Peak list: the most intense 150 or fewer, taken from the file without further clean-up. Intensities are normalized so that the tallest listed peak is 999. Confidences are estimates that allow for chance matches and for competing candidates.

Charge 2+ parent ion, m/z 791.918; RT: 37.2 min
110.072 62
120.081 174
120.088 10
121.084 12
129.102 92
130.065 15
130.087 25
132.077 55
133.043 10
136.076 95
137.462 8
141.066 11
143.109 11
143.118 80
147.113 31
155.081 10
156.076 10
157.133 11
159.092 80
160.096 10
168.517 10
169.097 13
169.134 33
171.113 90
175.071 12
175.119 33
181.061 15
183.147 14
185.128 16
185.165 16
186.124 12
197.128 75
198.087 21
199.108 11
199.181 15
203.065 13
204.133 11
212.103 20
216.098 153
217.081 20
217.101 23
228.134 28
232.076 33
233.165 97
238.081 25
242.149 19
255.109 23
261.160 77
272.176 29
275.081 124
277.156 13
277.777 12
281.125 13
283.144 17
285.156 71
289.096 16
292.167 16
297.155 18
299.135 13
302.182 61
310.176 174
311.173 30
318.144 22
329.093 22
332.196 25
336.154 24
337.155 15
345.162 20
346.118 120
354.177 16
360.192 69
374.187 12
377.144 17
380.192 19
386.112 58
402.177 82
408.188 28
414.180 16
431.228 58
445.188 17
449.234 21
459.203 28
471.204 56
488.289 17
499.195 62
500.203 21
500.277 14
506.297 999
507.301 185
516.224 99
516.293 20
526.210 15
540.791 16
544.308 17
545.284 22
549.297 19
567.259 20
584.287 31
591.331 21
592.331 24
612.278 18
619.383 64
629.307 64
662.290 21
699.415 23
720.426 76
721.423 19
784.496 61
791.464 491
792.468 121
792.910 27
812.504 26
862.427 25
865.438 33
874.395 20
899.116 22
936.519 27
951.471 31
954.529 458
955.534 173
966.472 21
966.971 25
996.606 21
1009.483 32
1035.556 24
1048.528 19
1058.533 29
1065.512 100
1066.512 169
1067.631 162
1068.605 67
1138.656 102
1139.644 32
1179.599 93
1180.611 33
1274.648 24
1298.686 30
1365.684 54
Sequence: GLNC[Carbamidomethyl]AIYATIPVYK [almost certain]
Modified residues: carbamidomethylation on C4
Elemental formula: C73H115N17O20S
Theoretical neutral mass: 1581.8225 Da
Matched intensity: 49%
Taxon: Homo sapiens
Precursor neutral mass: 1581.821 Da
Order not fixed by the main ion series: G1-L2, Y7-A8, P11-V12
Annotated peaks: y(1)-18 129.10 | y(1)-17 130.09 | immonium C(cam) 133.04 | immonium Y 136.08 | a(2) 143.12 | y(1) 147.11 | AI-28 internal 157.13 | PV-28 internal 169.13 | b(2) 171.11 | AI internal 185.13 | PV internal 197.13 | LN internal 228.13 | C[Carbamidomethyl]A internal 232.08 | NC[Carbamidomethyl] internal 275.08 | IY internal 277.16 | b(3) 285.16 | y(2)-18 292.17 | y(2) 310.18 | YAT-18 internal 318.14 | YAT internal 336.15 | C[Carbamidomethyl]AI internal 345.16 | NC[Carbamidomethyl]A internal 346.12 | PVY internal 360.19 | b(4) 445.19 | LNC[Carbamidomethyl]A internal 459.20 | y(4)-18 488.29 | b(5)-17 499.20 | b(5)-17 M+1 500.20 | y(4) 506.30 | y(4) M+1 507.30 | b(5) 516.22 | b(6)-17 612.28 | y(5) 619.38 | b(6) 629.31 | y(6) 720.43 | y(8)-18 936.52 | y(8) 954.53 | y(8) M+1 955.53 | y(10) 1138.66 | y(11) 1298.69

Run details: The sample comes from Homo sapiens. The sample: run type: fraction series; strain: MHCC97H; material: cells; health: hepatocellular carcinoma; method: Q Exactive, data-dependent LC-MS/MS; fraction: fraction 14. MS2 fragmentation method: HCD.